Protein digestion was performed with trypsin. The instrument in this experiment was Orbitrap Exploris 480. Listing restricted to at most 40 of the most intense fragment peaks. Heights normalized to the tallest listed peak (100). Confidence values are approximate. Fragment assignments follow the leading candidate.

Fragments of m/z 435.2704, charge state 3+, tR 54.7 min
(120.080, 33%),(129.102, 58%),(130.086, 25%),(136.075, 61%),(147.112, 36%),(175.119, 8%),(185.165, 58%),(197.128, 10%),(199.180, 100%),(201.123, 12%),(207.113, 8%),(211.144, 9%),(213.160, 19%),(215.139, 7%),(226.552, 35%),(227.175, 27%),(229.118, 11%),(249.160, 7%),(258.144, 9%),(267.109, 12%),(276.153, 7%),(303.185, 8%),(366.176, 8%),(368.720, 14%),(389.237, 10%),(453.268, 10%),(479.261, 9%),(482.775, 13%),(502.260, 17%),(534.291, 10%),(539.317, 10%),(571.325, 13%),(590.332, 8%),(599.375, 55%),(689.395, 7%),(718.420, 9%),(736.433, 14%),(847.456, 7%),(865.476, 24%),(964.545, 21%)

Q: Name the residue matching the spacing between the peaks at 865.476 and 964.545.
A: Observed difference: 99.069. Matching residue: valine (V). Residue mass: 99.068.

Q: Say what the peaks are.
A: 147.11 = y1 +K | 276.15 = y2 +E | 389.24 = y3 +L | 599.38 = y5 +PL | 736.43 = y6 +H | 368.72 = y6++ | 865.48 = y7 +E | 964.55 = y8 +V | 482.78 = y8++ | 539.32 = y9++ +I | 227.18 = b2 +II | 129.10 = y1-H2O | 130.09 = y1-NH3 | 258.14 = y2-H2O | 718.42 = y6-H2O | 199.18 = a2 | 185.17 = internal IV-CO | 201.12 = internal VE-CO | 211.14 = internal PL | 213.16 = internal IV | 229.12 = internal VE | 267.11 = internal EH | 366.18 = internal VEH | 453.27 = internal PLLE | 479.26 = internal IVEH

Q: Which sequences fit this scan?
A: IIIVEHPLLEK (confident, 99%)

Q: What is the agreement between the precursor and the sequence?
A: We calculate m/z 435.2710, so the error is -1.3 ppm.

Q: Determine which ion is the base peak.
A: m/z 199.180 is identified as a2, representing the first 2 residues (II), charge 1+, minus CO.

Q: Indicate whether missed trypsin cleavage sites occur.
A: No, none.